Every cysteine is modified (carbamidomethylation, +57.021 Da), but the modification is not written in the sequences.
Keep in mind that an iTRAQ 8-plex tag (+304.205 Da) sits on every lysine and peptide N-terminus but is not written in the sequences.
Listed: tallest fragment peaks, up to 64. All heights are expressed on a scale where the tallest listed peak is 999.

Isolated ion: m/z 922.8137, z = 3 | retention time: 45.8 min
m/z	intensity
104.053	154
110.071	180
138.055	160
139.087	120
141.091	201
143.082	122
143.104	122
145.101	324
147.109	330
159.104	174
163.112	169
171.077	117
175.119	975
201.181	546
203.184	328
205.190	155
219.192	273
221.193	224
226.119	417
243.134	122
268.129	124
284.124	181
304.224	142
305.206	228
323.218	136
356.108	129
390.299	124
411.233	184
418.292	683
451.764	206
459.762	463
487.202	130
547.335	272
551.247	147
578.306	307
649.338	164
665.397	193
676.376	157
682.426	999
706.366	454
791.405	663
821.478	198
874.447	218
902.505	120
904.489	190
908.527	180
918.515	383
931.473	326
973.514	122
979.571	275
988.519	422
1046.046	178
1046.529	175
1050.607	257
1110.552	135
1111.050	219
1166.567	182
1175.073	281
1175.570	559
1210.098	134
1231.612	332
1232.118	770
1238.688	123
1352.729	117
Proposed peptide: LEEDISSSMTNSTAASRPPVTLR
P(correct): 90%
Calculated monoisotopic mass: 2765.4172 Da
Mass error: +0.7 ppm
Matched intensity: 51%
Bond coverage: 7 of 22
Assignments:
104.053	154	immonium M
110.071	180	unknown
138.055	160	unknown
139.087	120	unknown
141.091	201	unknown
143.082	122	int. AA
143.104	122	unknown
145.101	324	unknown
147.109	330	unknown
159.104	174	unknown
163.112	169	unknown
171.077	117	unknown
175.119	975	y1
201.181	546	unknown
203.184	328	unknown
205.190	155	unknown
219.192	273	unknown
221.193	224	unknown
226.119	417	unknown
243.134	122	unknown
268.129	124	unknown
284.124	181	unknown
304.224	142	unknown
305.206	228	unknown
323.218	136	unknown
356.108	129	unknown
390.299	124	a1
411.233	184	unknown
418.292	683	b1
451.764	206	unknown
459.762	463	unknown
487.202	130	int. EEDI
547.335	272	b2
551.247	147	unknown
578.306	307	unknown
649.338	164	unknown
665.397	193	y6-17
676.376	157	b3
682.426	999	y6
706.366	454	unknown
791.405	663	b4
821.478	198	unknown
874.447	218	unknown
902.505	120	unknown
904.489	190	b5
908.527	180	y8-17
918.515	383	unknown
931.473	326	unknown
973.514	122	b6-18
979.571	275	y9-17
988.519	422	y19(2+)
1046.046	178	y20(2+)
1046.529	175	unknown
1050.607	257	y10-17
1110.552	135	y21(2+)
1111.050	219	y21(2+)+i
1166.567	182	y22-17(2+)
1175.073	281	y22(2+)
1175.570	559	y22(2+)+i
1210.098	134	unknown
1231.612	332	b21-17(2+)
1232.118	770	b21-17(2+)+i
1238.688	123	y12-17
1352.729	117	y13-17

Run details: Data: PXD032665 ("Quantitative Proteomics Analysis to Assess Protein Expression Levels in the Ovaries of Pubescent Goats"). Sample species: Capra hircus. Recorded for this sample: strain: Anhui white goat; material: ovary; itraq mix: prepubertal and pubertal ovaries. For digestion, trypsin was used. MS/MS acquired on Q Exactive HF.